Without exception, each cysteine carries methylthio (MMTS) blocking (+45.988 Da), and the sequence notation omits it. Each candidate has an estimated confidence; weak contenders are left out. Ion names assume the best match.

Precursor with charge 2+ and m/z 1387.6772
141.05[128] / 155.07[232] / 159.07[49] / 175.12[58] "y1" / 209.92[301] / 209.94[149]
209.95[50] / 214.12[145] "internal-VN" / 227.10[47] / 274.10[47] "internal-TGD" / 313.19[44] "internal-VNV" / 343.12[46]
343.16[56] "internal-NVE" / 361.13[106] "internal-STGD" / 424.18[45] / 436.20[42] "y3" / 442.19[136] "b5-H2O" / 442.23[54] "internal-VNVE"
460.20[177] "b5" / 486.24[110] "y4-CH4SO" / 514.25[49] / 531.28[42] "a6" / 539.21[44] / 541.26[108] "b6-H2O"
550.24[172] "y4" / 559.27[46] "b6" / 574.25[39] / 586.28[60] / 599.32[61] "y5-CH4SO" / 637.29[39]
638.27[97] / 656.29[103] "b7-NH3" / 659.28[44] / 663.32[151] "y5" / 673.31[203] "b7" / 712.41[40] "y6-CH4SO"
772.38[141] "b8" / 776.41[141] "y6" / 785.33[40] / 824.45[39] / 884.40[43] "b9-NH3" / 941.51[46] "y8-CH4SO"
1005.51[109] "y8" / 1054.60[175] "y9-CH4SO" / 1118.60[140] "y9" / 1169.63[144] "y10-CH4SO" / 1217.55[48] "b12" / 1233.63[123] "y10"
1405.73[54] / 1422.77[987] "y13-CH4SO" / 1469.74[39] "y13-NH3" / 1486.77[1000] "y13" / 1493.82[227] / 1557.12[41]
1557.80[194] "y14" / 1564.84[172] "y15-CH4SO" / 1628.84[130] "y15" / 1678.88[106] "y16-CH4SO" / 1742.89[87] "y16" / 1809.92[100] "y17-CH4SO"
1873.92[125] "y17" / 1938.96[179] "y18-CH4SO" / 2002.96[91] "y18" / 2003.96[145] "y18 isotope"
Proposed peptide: VSTGDVNVEMNAAPGVDLTQLLNNM(+15.99)R - 0.99
PTMs: oxidation on M25
Formula: C114H192N34O42S2
Theoretical neutral mass: 2773.3375 Da
Explained intensity: 78%
Cleavages seen: 17 of 25
Protein: Keratin, type I cytoskeletal 10 (KRT10, P13645)
Location: 297-322
Observed mass: 2773.340 Da
Residues whose order the peaks leave open: V1-D5, P14-V16, T19-Q20, N24-M25

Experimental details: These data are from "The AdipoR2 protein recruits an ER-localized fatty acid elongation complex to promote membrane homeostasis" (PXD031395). The study's record names Caenorhabditis elegans and Homo sapiens. The sample: strain: HEK293; material: cells; genotype: HA::AdipoR2 stable expression; extract: anti-HA immunoprecipitate; method: Q Exactive HF, HCD. Digestion: trypsin. Precursor fragmentation: HCD.